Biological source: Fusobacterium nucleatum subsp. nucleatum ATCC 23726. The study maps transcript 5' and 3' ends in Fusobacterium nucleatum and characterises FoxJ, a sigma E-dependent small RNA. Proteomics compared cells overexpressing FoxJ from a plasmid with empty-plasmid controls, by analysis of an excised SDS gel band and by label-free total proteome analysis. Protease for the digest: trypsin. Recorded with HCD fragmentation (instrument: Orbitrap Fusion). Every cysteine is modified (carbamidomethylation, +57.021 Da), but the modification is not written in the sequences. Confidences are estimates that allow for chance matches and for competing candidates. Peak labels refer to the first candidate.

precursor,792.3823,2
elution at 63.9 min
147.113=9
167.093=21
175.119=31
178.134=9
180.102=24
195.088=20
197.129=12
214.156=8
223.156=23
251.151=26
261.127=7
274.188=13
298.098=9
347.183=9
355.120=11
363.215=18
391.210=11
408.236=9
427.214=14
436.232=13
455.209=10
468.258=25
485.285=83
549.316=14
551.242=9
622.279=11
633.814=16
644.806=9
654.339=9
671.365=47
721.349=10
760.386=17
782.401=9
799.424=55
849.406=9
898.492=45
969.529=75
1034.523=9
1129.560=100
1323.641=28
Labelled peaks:
175.12	y1+ +R
274.19	y2+ +V
485.29	y4+ +PN
671.37	y5+ +W
799.42	y6+ +Q
898.49	y7+ +V
969.53	y8+ +A
1129.56	y9+ +C
633.81	y10++ +H
1323.64	y11+ +G
261.13	b2+ +LM[Oxidation]
455.21	b4+ +GH
468.26	y4-NH3+
654.34	y5-NH3+
782.40	y6-NH3+
197.13	b2-CH4SO+
391.21	b4-CH4SO+
551.24	b5-CH4SO+
622.28	b6-CH4SO+
721.35	b7-CH4SO+
849.41	b8-CH4SO+
427.21	a4+
760.39	precursor-CH4SO++
167.09	internal-GH-CO
195.09	internal-GH
298.10	internal-HC
355.12	internal-GHC
Leading candidate: LM[Oxidation]GHCAVQWPNVR (confidence 0.99)
Calculated mass: 1582.7497 Da
Mass error: +0.2 ppm
Matched intensity: 80%
Backbone bonds with an ion: 10 of 12
Source protein: Glutaconate CoA-transferase subunit B (gctB, D5RC24)
Location: 75-87
Measured neutral mass: 1582.750 Da